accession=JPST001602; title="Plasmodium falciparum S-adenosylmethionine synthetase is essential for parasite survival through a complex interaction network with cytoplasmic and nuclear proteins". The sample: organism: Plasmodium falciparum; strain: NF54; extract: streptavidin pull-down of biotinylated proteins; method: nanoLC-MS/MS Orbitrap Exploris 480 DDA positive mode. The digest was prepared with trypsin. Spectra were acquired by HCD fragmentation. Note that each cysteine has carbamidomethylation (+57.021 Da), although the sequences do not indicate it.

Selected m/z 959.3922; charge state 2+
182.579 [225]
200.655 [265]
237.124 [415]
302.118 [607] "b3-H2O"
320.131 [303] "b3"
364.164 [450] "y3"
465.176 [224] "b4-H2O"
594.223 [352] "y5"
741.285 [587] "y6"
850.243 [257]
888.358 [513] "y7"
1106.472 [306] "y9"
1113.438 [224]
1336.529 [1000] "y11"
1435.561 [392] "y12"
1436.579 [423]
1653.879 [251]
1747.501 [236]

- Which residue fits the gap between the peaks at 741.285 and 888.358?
  Spacing 147.073 -> phenylalanine (F), residue mass 147.068.

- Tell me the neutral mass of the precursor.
  The value is 1916.770 Da, the product of (m/z − 1.00728) and 2.

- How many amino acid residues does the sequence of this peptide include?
  Residues: 16.

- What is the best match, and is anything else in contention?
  {"MSTYVDDFAFFDDCGK": 0.99}